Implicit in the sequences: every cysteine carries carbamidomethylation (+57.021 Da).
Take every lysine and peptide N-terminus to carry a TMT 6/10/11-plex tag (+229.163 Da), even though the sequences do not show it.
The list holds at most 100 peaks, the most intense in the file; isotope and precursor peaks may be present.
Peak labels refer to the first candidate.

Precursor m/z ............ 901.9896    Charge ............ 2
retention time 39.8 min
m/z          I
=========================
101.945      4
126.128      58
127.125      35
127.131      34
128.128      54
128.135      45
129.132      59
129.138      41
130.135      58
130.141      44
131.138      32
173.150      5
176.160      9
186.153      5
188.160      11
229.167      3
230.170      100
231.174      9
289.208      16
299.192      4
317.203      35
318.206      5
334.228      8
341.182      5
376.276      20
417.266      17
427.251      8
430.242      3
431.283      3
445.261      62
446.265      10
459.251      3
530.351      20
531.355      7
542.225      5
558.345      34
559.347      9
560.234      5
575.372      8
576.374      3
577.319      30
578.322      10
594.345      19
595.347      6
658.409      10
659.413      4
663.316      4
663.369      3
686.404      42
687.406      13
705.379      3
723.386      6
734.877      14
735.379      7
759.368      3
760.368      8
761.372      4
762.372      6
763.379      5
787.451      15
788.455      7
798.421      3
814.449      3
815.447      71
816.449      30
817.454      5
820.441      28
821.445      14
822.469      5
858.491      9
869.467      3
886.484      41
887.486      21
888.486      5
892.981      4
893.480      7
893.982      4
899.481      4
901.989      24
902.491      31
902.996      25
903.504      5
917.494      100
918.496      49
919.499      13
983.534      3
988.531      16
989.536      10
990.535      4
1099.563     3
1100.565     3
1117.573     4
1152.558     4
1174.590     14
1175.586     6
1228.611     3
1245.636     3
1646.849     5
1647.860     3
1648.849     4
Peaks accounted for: {"376.276": "y1", "594.345": "y2", "723.386": "y3", "820.441": "y4", "917.494": "y5", "459.251": "y5^2", "988.531": "y6", "1117.573": "y7", "1245.636": "y8", "317.203": "b1", "445.261": "b2", "558.345": "b3", "686.404": "b4", "815.447": "b5", "886.484": "b6", "983.534": "b7", "577.319": "y2-NH3", "705.379": "y3-H2O", "899.481": "y5-H2O", "1099.563": "y7-H2O", "1228.611": "y8-NH3", "427.251": "b2-H2O", "798.421": "b5-NH3", "289.208": "a1", "417.266": "a2", "530.351": "a3", "658.409": "a4", "787.451": "a5", "858.491": "a6", "892.981": "prec-H2O^2", "893.480": "prec-NH3^2", "901.989": "prec^2", "542.225": "internal PPEW[Dioxidation]", "230.170": "whole tag", "126.128": "tag reporter", "127.125": "tag reporter", "127.131": "tag reporter", "128.128": "tag reporter", "128.135": "tag reporter", "129.132": "tag reporter", "129.138": "tag reporter", "130.135": "tag reporter", "130.141": "tag reporter", "131.138": "tag reporter", "231.174": "whole tag isotope", "318.206": "b1 isotope", "446.265": "b2 isotope", "531.355": "a3 isotope", "559.347": "b3 isotope", "578.322": "y2-NH3 isotope", "595.347": "y2 isotope", "659.413": "a4 isotope", "687.406": "b4 isotope", "788.455": "a5 isotope", "816.449": "b5 isotope", "817.454": "b5 2nd isotope", "821.445": "y4 isotope", "887.486": "b6 isotope", "888.486": "b6 2nd isotope", "893.982": "prec-NH3^2 isotope", "902.491": "prec^2 isotope", "902.996": "prec^2 2nd isotope", "903.504": "prec^2 3rd isotope", "918.496": "y5 isotope", "919.499": "y5 2nd isotope", "989.536": "y6 isotope", "990.535": "y6 2nd isotope", "1100.565": "y7-H2O isotope"}
Potential peptides: {"SQLQEAPPEW[Dioxidation]K": 0.90}
Modified residues: dioxidation on W10 | Calculated monoisotopic mass: 1801.9616 Da | Precursor mass error: +1.7 ppm | Backbone bonds with an ion: 10 of 10 | Organism: Mus musculus | Order taken from the database: none

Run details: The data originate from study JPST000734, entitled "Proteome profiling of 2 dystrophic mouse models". Organism(s): Mus musculus. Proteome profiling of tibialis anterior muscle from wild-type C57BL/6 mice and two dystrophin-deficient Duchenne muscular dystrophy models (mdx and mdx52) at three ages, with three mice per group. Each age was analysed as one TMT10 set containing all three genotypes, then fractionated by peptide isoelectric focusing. Recorded for this sample: strain: C57BL/6 background; material: tibialis anterior muscle; health: mixed: healthy and Duchenne muscular dystrophy models; time: 16 weeks of age; multiplexed genotypes: wild type, mdx, mdx52 (3 mice each); fraction: IEF fraction 56. Proteolysis: trypsin. Note that the data were acquired on Q Exactive with HCD fragmentation.